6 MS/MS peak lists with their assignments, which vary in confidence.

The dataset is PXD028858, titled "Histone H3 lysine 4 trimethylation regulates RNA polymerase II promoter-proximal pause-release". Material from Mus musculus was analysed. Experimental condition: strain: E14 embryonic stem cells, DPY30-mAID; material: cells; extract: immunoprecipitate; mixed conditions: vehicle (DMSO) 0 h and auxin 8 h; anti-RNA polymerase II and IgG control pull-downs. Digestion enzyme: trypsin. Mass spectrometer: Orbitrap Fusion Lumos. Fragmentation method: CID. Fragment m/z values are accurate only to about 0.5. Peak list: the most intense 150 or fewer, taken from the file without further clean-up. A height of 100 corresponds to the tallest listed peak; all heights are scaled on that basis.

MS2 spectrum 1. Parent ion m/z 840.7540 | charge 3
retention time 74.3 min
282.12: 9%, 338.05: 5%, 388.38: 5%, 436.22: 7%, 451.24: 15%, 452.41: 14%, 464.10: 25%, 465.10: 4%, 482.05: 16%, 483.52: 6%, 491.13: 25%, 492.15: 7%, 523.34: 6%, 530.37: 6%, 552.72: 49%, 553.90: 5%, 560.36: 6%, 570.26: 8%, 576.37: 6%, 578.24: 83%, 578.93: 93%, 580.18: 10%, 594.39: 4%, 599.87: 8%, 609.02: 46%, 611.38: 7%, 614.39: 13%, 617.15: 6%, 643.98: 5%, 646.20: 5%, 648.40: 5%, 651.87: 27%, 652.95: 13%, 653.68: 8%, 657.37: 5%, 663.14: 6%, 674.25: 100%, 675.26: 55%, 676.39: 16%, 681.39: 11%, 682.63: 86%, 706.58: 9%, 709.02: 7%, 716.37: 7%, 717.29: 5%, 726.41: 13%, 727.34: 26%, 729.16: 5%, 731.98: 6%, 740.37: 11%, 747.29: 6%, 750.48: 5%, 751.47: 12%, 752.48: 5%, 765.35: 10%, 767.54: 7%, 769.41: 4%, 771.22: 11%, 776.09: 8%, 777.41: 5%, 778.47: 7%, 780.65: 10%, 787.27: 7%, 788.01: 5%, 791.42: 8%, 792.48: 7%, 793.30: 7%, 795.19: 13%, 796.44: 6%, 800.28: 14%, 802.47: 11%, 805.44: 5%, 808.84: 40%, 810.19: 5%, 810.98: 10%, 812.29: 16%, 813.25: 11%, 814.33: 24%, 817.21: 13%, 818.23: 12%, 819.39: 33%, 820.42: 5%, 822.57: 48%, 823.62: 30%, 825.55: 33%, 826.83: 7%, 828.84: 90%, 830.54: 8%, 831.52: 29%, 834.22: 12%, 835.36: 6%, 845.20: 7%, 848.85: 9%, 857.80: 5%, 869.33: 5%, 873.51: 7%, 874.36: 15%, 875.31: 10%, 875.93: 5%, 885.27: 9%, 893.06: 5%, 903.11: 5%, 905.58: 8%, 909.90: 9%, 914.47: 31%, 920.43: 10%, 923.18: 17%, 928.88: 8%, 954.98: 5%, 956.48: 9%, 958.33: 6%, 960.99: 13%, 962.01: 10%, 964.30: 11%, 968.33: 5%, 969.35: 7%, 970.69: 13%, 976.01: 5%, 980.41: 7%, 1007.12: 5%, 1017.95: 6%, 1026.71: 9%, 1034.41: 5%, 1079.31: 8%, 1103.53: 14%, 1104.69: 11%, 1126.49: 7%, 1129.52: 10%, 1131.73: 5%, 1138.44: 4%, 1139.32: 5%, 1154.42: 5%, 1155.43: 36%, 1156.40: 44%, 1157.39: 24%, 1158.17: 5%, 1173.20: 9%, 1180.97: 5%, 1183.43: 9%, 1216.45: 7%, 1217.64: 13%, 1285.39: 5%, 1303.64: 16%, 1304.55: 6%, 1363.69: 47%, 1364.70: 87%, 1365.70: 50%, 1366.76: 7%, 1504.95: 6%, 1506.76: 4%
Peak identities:
491.13 b2
492.15 b2 isotope
570.26 b3-H2O
578.24 y11++
651.87 y12++
674.25 y6
675.26 y6 isotope
716.37 b4
787.27 y7
822.57 b12++
834.22 prec-H2O+++
874.36 y8
875.31 y8 isotope
923.18 b14++
956.48 b6-H2O
1103.53 b7
1104.69 b7 isotope
1155.43 y11
1216.45 b8
1363.69 b9
First choice: (tmtpro)-SVPQEEEIM(ox)PPSSLPSNNSR via the M+2 peak (0.98)
Calculated monoisotopic mass: 2517.2342 Da; Intensity explained: 24%; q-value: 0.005; Order not shown by the fragments: S1-V2, P3-Q4, P10-S12, P15-R20

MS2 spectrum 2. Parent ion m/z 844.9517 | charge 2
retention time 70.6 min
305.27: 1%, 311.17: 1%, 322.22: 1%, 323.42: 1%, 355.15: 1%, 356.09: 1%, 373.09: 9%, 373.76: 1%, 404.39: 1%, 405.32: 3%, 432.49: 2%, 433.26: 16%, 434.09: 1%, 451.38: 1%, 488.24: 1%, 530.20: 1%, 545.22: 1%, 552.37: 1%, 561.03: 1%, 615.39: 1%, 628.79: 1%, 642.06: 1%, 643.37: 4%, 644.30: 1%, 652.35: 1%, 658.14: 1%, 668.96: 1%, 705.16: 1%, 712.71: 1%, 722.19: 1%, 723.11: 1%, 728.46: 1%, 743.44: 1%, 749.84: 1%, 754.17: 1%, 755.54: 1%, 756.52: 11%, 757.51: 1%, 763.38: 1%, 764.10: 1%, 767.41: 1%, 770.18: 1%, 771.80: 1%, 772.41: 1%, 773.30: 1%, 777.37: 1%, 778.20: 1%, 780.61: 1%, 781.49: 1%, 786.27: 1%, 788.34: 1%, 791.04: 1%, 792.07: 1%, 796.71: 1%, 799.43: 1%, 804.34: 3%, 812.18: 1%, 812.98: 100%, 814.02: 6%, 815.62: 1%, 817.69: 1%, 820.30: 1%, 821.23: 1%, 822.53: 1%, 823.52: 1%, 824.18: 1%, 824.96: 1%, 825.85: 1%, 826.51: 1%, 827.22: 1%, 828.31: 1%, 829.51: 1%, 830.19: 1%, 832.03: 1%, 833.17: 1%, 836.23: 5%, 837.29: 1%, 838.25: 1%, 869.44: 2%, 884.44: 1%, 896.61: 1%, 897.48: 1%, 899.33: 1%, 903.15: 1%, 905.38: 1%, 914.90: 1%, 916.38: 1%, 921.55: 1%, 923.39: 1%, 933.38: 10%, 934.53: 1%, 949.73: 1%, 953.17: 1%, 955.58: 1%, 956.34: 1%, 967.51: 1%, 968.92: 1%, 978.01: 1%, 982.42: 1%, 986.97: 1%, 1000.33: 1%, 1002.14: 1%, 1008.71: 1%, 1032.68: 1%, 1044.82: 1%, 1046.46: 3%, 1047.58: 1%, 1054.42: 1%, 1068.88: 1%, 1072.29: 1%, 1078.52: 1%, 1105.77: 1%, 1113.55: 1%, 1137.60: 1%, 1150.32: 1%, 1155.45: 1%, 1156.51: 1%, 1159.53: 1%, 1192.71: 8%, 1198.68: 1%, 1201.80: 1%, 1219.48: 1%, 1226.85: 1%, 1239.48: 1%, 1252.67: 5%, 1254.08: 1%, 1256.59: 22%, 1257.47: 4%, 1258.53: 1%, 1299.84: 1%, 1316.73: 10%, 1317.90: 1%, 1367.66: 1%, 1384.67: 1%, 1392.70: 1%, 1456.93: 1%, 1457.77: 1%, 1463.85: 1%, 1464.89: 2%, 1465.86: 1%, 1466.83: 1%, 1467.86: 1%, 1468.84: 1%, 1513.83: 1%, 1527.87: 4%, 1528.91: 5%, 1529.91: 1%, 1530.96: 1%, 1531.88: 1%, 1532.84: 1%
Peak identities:
373.09 y3
405.32 a1
433.26 b1
434.09 b1 isotope
643.37 b3
644.30 b3 isotope
756.52 b4
757.51 b4 isotope
933.38 y8
934.53 y8 isotope
1046.46 y9
1047.58 y9 isotope
1256.59 y11
1257.47 y11 isotope
1316.73 b9
1317.90 b9 isotope
First choice: (tmtpro)-QPLLPNSM(ox)DPTR (0.90)
Calculated monoisotopic mass: 1687.8888 Da; Precursor mass error: +0.0 ppm; Intensity explained: 33%; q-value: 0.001; Order not shown by the fragments: P2-L3, P5-D9, P10-R12

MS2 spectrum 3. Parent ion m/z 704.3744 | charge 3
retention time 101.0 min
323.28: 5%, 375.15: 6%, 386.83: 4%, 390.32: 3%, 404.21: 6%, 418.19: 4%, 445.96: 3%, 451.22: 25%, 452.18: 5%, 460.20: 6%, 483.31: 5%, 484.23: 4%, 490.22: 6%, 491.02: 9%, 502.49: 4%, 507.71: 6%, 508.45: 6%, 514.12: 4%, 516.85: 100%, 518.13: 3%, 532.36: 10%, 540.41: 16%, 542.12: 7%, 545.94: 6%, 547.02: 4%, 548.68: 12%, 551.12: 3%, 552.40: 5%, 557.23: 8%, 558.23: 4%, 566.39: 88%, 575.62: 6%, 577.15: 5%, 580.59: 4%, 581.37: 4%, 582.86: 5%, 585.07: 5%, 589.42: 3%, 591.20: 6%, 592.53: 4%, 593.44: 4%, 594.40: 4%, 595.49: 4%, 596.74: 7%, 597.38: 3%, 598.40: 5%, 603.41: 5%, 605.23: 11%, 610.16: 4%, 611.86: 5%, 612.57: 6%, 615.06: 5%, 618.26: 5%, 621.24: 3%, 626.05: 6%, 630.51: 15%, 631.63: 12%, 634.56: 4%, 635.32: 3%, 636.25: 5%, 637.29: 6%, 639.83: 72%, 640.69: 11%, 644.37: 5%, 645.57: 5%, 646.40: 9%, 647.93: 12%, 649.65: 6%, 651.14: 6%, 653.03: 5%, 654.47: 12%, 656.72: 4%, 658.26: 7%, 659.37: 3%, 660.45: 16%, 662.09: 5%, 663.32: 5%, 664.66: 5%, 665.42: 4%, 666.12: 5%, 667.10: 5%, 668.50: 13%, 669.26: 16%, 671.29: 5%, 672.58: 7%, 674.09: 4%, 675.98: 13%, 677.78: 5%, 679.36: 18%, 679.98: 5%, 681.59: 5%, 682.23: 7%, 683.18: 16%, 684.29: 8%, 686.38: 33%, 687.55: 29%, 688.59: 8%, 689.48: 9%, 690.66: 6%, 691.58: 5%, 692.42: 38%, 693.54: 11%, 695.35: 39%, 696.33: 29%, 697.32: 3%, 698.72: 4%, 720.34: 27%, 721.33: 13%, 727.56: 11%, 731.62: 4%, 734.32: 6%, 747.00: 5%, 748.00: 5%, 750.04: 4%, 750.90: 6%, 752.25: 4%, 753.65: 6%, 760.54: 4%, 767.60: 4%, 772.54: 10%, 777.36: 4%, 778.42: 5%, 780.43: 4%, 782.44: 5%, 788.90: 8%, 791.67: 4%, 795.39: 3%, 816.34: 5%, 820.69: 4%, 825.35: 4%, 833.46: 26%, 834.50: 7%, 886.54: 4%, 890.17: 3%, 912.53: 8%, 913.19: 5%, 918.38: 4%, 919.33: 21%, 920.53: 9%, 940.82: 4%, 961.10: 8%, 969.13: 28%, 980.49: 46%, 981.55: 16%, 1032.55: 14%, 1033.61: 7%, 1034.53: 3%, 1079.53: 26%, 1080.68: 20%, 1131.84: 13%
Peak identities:
404.21 b1
491.02 y7++
516.85 b7++
532.36 b2
540.41 y8++
566.39 b8++
605.23 y4
639.83 b9++
689.48 y11++
720.34 y5
721.33 y5 isotope
734.32 b4
833.46 y6
834.50 y6 isotope
912.53 b13++
919.33 b6
920.53 b6 isotope
969.13 b14++
980.49 y7
981.55 y7 isotope
1032.55 b7
1033.61 b7 isotope
1079.53 y8
1080.68 y8 isotope
First choice: (tmtpro)-VQSDGQIVFIDDW(ox)IR (0.75)

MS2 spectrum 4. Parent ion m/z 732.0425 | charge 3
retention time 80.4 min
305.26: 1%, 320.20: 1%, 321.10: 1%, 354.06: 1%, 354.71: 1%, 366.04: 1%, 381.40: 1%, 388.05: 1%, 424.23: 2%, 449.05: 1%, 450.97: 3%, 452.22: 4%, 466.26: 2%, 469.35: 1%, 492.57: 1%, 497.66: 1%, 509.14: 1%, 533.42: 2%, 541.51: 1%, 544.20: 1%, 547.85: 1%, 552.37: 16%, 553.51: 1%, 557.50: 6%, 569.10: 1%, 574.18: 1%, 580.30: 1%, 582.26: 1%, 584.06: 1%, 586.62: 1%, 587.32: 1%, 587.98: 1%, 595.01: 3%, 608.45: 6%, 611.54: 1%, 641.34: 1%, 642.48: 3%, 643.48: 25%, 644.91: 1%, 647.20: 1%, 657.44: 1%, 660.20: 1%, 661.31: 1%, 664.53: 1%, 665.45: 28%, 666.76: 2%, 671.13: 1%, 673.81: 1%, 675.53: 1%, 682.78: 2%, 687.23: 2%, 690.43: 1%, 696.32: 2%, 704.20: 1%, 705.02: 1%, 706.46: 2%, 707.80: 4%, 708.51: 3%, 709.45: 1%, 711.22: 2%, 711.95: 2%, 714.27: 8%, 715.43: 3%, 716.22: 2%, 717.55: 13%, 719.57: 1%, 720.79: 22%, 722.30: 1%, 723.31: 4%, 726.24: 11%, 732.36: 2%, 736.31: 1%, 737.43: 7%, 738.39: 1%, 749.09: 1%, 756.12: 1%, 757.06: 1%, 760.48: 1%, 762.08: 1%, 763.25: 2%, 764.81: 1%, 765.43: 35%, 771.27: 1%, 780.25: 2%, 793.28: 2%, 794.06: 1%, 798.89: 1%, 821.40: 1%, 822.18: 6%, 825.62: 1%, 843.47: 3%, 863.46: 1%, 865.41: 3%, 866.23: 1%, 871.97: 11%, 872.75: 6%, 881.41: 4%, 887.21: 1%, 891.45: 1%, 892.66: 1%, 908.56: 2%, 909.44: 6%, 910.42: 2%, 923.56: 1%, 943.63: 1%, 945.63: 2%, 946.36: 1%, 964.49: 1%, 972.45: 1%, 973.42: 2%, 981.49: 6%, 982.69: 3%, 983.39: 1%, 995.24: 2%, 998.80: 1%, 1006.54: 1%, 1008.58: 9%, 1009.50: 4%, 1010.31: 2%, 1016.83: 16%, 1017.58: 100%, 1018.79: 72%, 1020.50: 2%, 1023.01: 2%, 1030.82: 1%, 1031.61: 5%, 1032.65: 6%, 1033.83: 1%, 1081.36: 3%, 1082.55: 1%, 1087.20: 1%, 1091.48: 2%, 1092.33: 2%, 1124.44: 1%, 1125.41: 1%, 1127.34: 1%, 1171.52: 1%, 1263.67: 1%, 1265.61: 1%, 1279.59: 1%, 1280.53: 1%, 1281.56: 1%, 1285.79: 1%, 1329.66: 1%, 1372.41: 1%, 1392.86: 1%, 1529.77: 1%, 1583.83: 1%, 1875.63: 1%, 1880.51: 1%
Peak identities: nothing assigned
First choice: no reliable match

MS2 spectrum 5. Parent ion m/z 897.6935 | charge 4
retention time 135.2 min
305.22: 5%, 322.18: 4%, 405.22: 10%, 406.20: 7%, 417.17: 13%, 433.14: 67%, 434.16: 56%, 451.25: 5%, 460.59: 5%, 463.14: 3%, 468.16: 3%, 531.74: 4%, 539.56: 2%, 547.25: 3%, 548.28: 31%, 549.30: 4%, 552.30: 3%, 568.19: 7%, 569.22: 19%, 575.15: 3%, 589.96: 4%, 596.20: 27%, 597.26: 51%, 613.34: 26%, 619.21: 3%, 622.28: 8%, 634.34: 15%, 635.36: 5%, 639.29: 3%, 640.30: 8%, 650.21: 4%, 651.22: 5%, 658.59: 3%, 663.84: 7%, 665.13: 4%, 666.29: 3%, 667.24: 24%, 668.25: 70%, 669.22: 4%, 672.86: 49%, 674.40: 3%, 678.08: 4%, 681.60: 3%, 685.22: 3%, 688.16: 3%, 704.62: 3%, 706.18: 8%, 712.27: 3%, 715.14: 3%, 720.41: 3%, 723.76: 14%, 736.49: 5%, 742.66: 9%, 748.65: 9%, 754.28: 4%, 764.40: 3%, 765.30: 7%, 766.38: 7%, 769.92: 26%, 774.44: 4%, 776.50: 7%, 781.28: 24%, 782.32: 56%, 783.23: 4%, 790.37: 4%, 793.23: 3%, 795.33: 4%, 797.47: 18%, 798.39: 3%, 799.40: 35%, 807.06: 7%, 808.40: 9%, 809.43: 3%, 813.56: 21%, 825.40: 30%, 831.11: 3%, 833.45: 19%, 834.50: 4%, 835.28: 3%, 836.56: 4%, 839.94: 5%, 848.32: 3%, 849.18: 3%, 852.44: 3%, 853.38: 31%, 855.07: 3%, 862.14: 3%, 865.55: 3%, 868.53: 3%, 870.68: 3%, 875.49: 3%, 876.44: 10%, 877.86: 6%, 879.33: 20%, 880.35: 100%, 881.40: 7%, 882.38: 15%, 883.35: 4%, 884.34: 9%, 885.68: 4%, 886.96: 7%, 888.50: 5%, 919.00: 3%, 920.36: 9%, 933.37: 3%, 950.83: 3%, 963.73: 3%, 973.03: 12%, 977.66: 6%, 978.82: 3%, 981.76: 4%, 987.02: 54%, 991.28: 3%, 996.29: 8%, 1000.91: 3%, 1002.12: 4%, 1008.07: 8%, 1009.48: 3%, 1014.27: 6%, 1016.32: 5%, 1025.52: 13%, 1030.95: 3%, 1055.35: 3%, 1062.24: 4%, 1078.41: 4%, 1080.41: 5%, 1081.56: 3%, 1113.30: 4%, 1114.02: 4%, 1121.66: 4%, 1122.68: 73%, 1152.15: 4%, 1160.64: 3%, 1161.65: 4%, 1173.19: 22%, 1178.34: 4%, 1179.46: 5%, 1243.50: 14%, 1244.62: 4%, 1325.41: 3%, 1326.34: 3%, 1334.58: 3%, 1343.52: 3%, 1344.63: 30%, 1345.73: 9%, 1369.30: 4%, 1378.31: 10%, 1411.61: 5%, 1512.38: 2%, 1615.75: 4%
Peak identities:
417.17 y5++
433.14 y1-H2O
451.25 y1
468.16 b1
548.28 y2
549.30 y2 isotope
569.22 b2
622.28 b8++
634.34 y9++
672.86 b9++
736.49 y4
769.92 y12++
795.33 b4
808.40 b12++
813.56 y13++
833.45 y5
834.50 y5 isotope
882.38 b5
883.35 b5 isotope
920.36 y6
973.03 b15-H2O++
987.02 y16++
1025.52 b16++
1080.41 b7
1081.56 b7 isotope
1122.68 y19++
1173.19 y20++
1243.50 b8
1244.62 b8 isotope
1344.63 b9
1345.73 b9 isotope
1378.31 b23++
1615.75 b12
First choice: (tmtpro)-YTPQ(deam)SPTYTPSSPSYSPSSPSYSPTSPK(tmtpro) (0.95)
Calculated monoisotopic mass: 3586.7488 Da; Precursor mass error: -1.1 ppm; Intensity explained: 36%; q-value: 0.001; Order not shown by the fragments: P3-Q4, P6-T7, P10-S12, P13-Y15, P17-S19, P20-Y22, T25-S26

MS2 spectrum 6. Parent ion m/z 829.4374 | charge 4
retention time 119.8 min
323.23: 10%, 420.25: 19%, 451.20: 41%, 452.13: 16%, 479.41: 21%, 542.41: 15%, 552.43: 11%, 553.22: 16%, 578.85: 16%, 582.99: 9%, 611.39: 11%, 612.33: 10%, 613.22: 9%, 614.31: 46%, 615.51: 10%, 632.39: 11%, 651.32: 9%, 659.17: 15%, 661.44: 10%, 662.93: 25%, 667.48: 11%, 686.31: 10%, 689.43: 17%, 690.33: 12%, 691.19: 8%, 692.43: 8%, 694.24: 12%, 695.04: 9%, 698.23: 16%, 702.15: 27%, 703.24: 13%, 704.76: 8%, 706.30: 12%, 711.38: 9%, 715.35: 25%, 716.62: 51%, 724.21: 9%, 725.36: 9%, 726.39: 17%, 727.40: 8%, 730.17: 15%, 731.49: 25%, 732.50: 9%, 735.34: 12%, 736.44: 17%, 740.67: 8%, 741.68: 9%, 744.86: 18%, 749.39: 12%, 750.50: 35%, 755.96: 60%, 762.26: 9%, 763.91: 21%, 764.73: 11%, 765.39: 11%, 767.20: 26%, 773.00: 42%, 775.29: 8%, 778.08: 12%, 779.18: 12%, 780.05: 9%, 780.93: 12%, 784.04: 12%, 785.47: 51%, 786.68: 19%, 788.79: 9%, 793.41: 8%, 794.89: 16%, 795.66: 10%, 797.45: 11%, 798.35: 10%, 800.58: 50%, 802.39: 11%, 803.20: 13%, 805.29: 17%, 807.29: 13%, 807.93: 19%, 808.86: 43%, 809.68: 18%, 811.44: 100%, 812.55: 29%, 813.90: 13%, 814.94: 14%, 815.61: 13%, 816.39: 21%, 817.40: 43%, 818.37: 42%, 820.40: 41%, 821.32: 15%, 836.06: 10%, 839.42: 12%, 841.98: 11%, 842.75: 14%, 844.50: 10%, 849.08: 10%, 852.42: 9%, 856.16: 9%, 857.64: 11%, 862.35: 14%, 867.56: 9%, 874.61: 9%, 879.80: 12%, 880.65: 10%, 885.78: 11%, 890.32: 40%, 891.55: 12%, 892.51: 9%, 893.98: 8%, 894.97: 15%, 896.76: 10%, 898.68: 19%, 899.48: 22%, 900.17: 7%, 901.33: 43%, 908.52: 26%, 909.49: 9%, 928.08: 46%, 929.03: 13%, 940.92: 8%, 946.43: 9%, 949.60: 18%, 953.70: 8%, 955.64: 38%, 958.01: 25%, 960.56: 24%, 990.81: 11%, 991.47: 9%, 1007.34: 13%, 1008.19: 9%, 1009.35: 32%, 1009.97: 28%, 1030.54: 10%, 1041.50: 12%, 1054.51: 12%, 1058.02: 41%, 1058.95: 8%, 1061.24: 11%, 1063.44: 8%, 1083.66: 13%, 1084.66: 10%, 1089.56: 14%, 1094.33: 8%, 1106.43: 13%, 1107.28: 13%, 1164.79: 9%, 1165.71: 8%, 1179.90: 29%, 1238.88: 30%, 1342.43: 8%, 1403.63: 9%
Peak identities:
420.25 b1
614.31 y5
615.51 y5 isotope
632.39 b3
731.49 b4
732.50 b4 isotope
839.42 y7
844.50 b5
955.64 y17++
1041.50 y19++
1238.88 b20++
1342.43 y24++ or b22-H2O++
First choice: (tmtpro)-DLVVLLFETALLSSGFSLEDPQTHSNR and a sodium ion in place of a proton (+21.982 Da), position not fixed by the fragments (0.90)